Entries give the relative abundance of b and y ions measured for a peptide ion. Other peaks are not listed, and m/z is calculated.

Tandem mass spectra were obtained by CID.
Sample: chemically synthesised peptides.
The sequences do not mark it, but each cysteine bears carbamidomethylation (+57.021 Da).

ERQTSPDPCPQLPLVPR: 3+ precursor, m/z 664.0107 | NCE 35
m/z=207.608, intensity=1, annotation=b3++ / m/z=258.132, intensity=42, annotation=b4++ / m/z=272.172, intensity=161, annotation=y2 / m/z=286.151, intensity=8, annotation=b2 / m/z=291.192, intensity=131, annotation=y5++ / m/z=301.648, intensity=1, annotation=b5++ / m/z=347.734, intensity=16, annotation=y6++ / m/z=350.175, intensity=2, annotation=b6++ / m/z=371.240, intensity=31, annotation=y3 / m/z=407.688, intensity=14, annotation=b7++ /
m/z=411.763, intensity=3, annotation=y7++ / m/z=414.210, intensity=18, annotation=b3 / m/z=456.215, intensity=43, annotation=b8++ / m/z=460.290, intensity=698, annotation=y8++ / m/z=484.324, intensity=33, annotation=y4 / m/z=515.257, intensity=54, annotation=b4 / m/z=536.230, intensity=458, annotation=b9++ / m/z=540.305, intensity=35, annotation=y9++ / m/z=581.377, intensity=918, annotation=y5 / m/z=584.756, intensity=85, annotation=b10++ /
m/z=588.832, intensity=999, annotation=y10++ / m/z=602.289, intensity=226, annotation=b5 / m/z=646.345, intensity=85, annotation=y11++ / m/z=648.786, intensity=103, annotation=b11++ / m/z=694.461, intensity=309, annotation=y6 / m/z=694.871, intensity=309, annotation=y12++ / m/z=699.342, intensity=8, annotation=b6 / m/z=705.328, intensity=840, annotation=b12++ / m/z=738.387, intensity=62, annotation=y13++ / m/z=753.854, intensity=8, annotation=b13++ /
m/z=788.911, intensity=12, annotation=y14++ / m/z=810.396, intensity=34, annotation=b14++ / m/z=814.369, intensity=544, annotation=b7 / m/z=822.520, intensity=35, annotation=y7 / m/z=852.941, intensity=24, annotation=y15++ / m/z=859.930, intensity=531, annotation=b15++ / m/z=908.457, intensity=10, annotation=b16++ / m/z=911.422, intensity=32, annotation=b8 / m/z=919.572, intensity=689, annotation=y8 / m/z=930.991, intensity=13, annotation=y16++ /
m/z=1071.452, intensity=384, annotation=b9 / m/z=1079.603, intensity=13, annotation=y9 / m/z=1176.656, intensity=14, annotation=y10 / m/z=1291.683, intensity=1, annotation=y11 / m/z=1296.564, intensity=7, annotation=b11 / m/z=1409.648, intensity=28, annotation=b12

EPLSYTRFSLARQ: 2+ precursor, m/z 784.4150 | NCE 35
m/z=227.103, intensity=1, annotation=b2 / m/z=303.178, intensity=5, annotation=y2 / m/z=340.187, intensity=3, annotation=b3 / m/z=361.203, intensity=1, annotation=y6++ / m/z=374.215, intensity=6, annotation=y3 / m/z=424.219, intensity=1, annotation=b7++ / m/z=427.219, intensity=1, annotation=b4 / m/z=439.254, intensity=1, annotation=y7++ / m/z=487.299, intensity=8, annotation=y4 / m/z=489.778, intensity=3, annotation=y8++ /
m/z=497.753, intensity=1, annotation=b8++ / m/z=541.269, intensity=3, annotation=b9++ / m/z=571.309, intensity=7, annotation=y9++ / m/z=574.331, intensity=17, annotation=y5 / m/z=590.282, intensity=2, annotation=b5 / m/z=597.811, intensity=4, annotation=b10++ / m/z=614.825, intensity=13, annotation=y10++ / m/z=633.330, intensity=3, annotation=b11++ / m/z=671.367, intensity=16, annotation=y11++ / m/z=691.330, intensity=2, annotation=b6 /
m/z=711.380, intensity=117, annotation=b12++ / m/z=719.894, intensity=999, annotation=y12++ / m/z=721.399, intensity=62, annotation=y6 / m/z=847.431, intensity=7, annotation=b7 / m/z=877.500, intensity=2, annotation=y7 / m/z=978.548, intensity=4, annotation=y8 / m/z=994.499, intensity=2, annotation=b8 / m/z=1081.531, intensity=5, annotation=b9 / m/z=1141.611, intensity=1, annotation=y9 / m/z=1194.615, intensity=14, annotation=b10 /
m/z=1228.643, intensity=2, annotation=y10 / m/z=1265.652, intensity=6, annotation=b11 / m/z=1341.727, intensity=1, annotation=y11 / m/z=1421.754, intensity=5, annotation=b12

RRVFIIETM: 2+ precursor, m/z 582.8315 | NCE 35
m/z=251.106, intensity=100, annotation=y2 / m/z=280.177, intensity=81, annotation=b4++ / m/z=313.210, intensity=131, annotation=b2 / m/z=336.719, intensity=59, annotation=b5++ / m/z=380.149, intensity=9, annotation=y3 / m/z=393.261, intensity=185, annotation=b6++ / m/z=412.278, intensity=47, annotation=b3 / m/z=457.782, intensity=999, annotation=b7++ / m/z=493.233, intensity=17, annotation=y4 / m/z=504.781, intensity=37, annotation=y8++ /
m/z=508.306, intensity=321, annotation=b8++ / m/z=559.346, intensity=62, annotation=b4 / m/z=606.317, intensity=6, annotation=y5 / m/z=672.430, intensity=41, annotation=b5 / m/z=753.385, intensity=4, annotation=y6 / m/z=785.514, intensity=33, annotation=b6 / m/z=852.454, intensity=29, annotation=y7 / m/z=914.557, intensity=44, annotation=b7 / m/z=1008.555, intensity=13, annotation=y8 / m/z=1015.605, intensity=17, annotation=b8

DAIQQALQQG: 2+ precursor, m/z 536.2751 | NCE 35
m/z=187.071, intensity=110, annotation=b2 / m/z=204.098, intensity=158, annotation=y2 / m/z=300.155, intensity=229, annotation=b3 / m/z=332.156, intensity=399, annotation=y3 / m/z=428.214, intensity=288, annotation=b4 / m/z=445.241, intensity=651, annotation=y4 / m/z=516.278, intensity=382, annotation=y5 / m/z=556.273, intensity=341, annotation=b5 / m/z=627.310, intensity=746, annotation=b6 / m/z=644.336, intensity=337, annotation=y6 /
m/z=740.394, intensity=999, annotation=b7 / m/z=772.395, intensity=240, annotation=y7 / m/z=868.452, intensity=444, annotation=b8 / m/z=885.479, intensity=23, annotation=y8 / m/z=956.516, intensity=5, annotation=y9 / m/z=996.511, intensity=3, annotation=b9